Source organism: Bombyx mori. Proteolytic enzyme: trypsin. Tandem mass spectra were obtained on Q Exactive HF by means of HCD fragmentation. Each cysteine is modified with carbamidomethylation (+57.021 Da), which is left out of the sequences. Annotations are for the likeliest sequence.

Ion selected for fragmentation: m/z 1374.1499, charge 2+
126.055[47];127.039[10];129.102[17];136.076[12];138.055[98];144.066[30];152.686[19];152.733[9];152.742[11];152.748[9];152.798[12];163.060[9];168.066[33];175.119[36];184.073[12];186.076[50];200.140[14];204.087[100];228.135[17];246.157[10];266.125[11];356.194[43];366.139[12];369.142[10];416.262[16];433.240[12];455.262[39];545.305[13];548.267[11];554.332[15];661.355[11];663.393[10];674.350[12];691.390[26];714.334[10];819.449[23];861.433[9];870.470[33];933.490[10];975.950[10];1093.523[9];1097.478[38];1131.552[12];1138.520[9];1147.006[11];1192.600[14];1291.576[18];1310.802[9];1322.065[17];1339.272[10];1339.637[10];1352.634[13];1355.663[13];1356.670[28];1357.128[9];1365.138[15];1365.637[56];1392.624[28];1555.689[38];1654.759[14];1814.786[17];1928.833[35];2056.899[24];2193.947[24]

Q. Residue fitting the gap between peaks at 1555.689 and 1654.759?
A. The peaks are 99.070 apart, matching valine (V) with residue mass 99.068.

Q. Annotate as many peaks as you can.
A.
175.119 → y1
246.157 → y2
416.262 → y4
545.305 → y5
674.350 → y6
870.470 → y8
1131.552 → y10
1291.576 → y11
1392.624 → y12
1555.689 → y13
1654.759 → y14
1814.786 → y15
1928.833 → y16
2056.899 → y17
2193.947 → y18
1097.478 → y18++
1147.006 → y19++
228.135 → b2
356.194 → b3
455.262 → b4
554.332 → b5
691.390 → b6
819.449 → b7
933.490 → b8
1093.523 → b9
1192.600 → b10
1355.663 → b11
200.140 → a2
663.393 → a6
1365.138 → precursor-H2O++
1365.637 → precursor-NH3++
266.125 → internal-HQ
136.076 → imm(Y)

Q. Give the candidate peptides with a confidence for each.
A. NLQVVHQNCVYTCCTPVEEAVAR
Conf.: 99%

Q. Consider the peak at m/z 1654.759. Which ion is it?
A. m/z 1654.759 is identified as y14, representing the last 14 residues (VYTCCTPVEEAVAR), charge 1+.

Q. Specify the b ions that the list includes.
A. b2, b3, b4, b5, b6, b7, b8, b9, b10 and b11.